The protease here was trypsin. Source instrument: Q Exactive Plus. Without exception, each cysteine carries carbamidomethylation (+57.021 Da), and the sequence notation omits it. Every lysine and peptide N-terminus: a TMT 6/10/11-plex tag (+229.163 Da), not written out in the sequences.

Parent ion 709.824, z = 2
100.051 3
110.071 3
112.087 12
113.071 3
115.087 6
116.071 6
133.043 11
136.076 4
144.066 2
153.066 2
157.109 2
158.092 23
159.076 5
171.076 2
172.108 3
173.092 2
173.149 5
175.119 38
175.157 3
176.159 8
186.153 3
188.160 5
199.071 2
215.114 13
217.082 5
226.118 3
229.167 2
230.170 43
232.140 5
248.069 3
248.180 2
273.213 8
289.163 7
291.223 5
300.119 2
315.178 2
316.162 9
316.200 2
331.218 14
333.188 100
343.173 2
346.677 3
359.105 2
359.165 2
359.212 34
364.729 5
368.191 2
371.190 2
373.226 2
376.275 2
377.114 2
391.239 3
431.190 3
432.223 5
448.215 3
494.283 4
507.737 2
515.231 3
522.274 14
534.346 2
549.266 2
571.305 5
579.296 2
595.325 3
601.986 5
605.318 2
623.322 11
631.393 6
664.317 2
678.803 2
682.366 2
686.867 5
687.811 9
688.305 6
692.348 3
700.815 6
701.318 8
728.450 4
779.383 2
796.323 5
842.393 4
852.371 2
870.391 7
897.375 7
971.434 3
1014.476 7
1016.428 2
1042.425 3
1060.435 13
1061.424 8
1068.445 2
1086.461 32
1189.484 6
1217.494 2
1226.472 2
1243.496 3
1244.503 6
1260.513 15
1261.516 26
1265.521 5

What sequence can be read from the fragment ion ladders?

The precursor ion (m/z 709.824, charge 2+) has a neutral mass of 1417.633 Da.

y ladder as read from the C-terminus, with water plus a proton (19.018) as the base:
y1 175.119: +156.101 = R
y2 232.140: +57.021 = G
y3 333.188: +101.048 = T
y4 448.215: +115.027 = D
y5 549.266: +101.051 = T
y7 796.323: +247.057 = a mass that would fit C(+57.02) + S
y8 897.375: +101.052 = T
y9 1060.435: +163.060 = Y
What is left from the last y ion to MH+: 358.21 = E with the terminal +229.16

b ions, from the N-terminus, starting at a proton (1.007):
b1 359.212: +358.205 = E with the terminal +229.16
b2 522.274: +163.062 = Y
b3 623.322: +101.048 = T
b5 870.391: +247.069 = a mass that would fit C(+57.02) + S
b6 971.434: +101.043 = T
b7 1086.461: +115.027 = D
Last b -> MH+ - H2O (whole peptide): 314.17 = a stretch that the mass alone does not identify

Partial sequence: EYT[247.069 Da]TDTGR.

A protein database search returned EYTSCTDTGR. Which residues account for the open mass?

247.069 = SC[Carbamidomethyl] (calculated 247.063)
The whole peptide comes to 1417.635 Da, against 1417.633 measured.

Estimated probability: 99%
Fragment matches: 112.09 immonium R-17; 133.04 immonium C(cam); 136.08 immonium Y; 157.11 y1-18; 158.09 y1-17; 159.08 internal TG; 175.12 y1; 199.07 internal TD-18; 215.11 y2-17; 217.08 internal TD; 230.17 whole tag; 232.14 y2; 248.07 internal SC; 315.18 y3-18; 316.16 y3-17; 331.22 a1; 333.19 y3; 359.21 b1; 377.11 internal CTD; 431.19 y4-17; 448.22 y4; 494.28 a2; 522.27 b2; 549.27 y5; 595.33 a3; 605.32 b3-18; 623.32 b3; 692.35 b4-18; 700.82 parent-18(2+); 701.32 parent-18(2+) M+1; 796.32 y7; 842.39 a5; 852.37 b5-18; 870.39 b5; 897.38 y8; 971.43 b6; 1042.43 y9-18; 1060.44 y9; 1068.45 b7-18; 1086.46 b7